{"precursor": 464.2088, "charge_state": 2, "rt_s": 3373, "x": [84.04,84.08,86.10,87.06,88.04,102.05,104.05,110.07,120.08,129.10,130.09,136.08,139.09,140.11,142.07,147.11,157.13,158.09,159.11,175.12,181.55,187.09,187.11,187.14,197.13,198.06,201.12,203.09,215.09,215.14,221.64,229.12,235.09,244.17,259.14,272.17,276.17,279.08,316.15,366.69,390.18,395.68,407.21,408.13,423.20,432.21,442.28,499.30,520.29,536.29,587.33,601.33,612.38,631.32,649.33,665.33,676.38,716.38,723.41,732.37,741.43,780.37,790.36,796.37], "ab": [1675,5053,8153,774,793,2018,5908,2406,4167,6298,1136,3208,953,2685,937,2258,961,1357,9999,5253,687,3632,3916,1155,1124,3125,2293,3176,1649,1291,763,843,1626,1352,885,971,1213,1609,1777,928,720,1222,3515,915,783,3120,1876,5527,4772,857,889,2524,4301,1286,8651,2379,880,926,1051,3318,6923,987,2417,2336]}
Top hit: MM[Oxidation]EIMTR
Certainty: low
Alternatives: M[Oxidation]MEIMTR [very low]
The doubt is over which residue is modified.
Species: Homo sapiens
Neutral mass: 926.403 Da
Annotated peaks for the first candidate: y1 (175.12), y2 (276.17), y3 (407.21), y4 (520.29), y5 (649.33), y6 (796.37), b2 (279.08), b3 (408.13), y1-NH3 (158.09), y2-NH3 (259.14), y3-NH3 (390.18), y5-H2O (631.32), y6-CH4SO (732.37), b2-CH4SO (215.09), precursor-CH4SO 2+ (432.21), imm. E-H2O (84.04), imm. L/I (86.10), imm. E (102.05), imm. M (104.05)
Probable second peptide in the scan: SVELGPGLR, charge 2, m/z 464.27; its peaks: b2 (187.11), b3 (316.15), y4 (442.28), y5 (499.30), y6 (612.38), y7 (741.43)

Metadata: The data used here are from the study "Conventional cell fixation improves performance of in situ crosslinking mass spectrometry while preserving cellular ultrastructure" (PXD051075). Species in the dataset: Escherichia coli and Homo sapiens. Sample conditions: strain: A549; material: cells; treatment: 4% formaldehyde fixation; dose: 1 mM labeling reagent; time: 30 min labeling; medium: Ham's F-12K with 10% FBS. Cleavage enzyme: trypsin. Peptides were fragmented with HCD and the spectra were recorded on Orbitrap Eclipse.